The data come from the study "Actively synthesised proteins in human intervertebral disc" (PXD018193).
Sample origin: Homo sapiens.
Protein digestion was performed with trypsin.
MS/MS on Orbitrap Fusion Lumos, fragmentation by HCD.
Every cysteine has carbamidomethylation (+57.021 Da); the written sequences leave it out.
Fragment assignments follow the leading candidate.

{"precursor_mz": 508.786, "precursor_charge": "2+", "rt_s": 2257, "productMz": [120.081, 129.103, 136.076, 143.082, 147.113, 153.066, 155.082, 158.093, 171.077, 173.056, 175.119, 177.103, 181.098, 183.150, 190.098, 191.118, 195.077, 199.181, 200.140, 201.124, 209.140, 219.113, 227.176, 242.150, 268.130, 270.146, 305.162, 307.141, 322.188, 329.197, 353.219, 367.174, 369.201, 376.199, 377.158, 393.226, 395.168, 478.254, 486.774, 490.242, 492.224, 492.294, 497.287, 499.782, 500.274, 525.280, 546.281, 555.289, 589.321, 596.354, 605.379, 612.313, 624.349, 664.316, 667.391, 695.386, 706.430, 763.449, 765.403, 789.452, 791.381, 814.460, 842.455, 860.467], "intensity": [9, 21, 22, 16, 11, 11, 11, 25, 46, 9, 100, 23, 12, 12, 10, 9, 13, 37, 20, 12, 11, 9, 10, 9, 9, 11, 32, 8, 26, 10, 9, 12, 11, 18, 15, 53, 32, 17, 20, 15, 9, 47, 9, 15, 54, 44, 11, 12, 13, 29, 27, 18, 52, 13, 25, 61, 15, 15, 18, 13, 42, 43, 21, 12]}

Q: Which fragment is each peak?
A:
175.119 y1+
695.386 b6+
500.274 precursor-NH3++
393.226 y3+
624.349 b5+
814.460 a7+
305.162 y2-NH3+
596.354 a5+
322.188 y2+
158.093 y1-NH3+
667.391 a6+
842.455 b7+
376.199 y3-NH3+
499.782 precursor-H2O++
242.150 b2+
120.081 immonium F

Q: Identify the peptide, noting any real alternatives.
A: QLPERAFR [strong, 85%]

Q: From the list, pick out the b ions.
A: b2, b5, b6 and b7.

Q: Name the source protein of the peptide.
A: Gastric inhibitory polypeptide receptor (GIPR, P48546), residues 422 to 429.